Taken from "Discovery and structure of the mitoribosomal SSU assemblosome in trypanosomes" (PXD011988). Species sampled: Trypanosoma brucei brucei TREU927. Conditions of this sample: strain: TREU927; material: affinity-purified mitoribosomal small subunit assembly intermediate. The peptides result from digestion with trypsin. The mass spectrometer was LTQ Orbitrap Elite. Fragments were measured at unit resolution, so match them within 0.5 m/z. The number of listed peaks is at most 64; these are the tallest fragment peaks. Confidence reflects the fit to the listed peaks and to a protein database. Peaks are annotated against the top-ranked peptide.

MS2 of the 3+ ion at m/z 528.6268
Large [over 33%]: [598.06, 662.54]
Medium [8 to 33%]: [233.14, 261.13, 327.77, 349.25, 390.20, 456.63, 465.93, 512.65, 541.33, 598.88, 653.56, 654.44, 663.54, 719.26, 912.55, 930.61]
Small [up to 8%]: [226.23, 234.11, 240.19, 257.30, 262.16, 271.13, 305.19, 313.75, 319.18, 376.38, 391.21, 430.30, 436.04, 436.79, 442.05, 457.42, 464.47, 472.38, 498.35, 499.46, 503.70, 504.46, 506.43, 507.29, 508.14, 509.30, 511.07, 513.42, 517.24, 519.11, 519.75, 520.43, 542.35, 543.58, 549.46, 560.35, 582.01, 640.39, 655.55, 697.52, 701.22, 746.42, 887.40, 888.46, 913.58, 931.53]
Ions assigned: 305.19 is y3; 560.35 is y6; 746.42 is y7; 930.61 is y9; 465.93 is y9++; 327.77 is b5++; 512.65 is b8++; 640.39 is b11++; 719.26 is b13++; 912.55 is y9-H2O; 257.30 is a2; 541.33 is b4 or b9++; 913.58 is y9-H2O iso1; 931.53 is y9 iso1
Candidates:
1. RQQQLPSWGVVASK [0.99]
PTMs: none; Chemical formula: C70H114N22O20; Error: +0.4 ppm; Share of listed intensity explained: 19%; Source protein: J domain-containing protein (Tb11.01.2720, Q383I4); Location: 298-311; Species: Trypanosoma brucei; Order taken from the database: R1-L5, P6-S7, G9-V11, A12-S13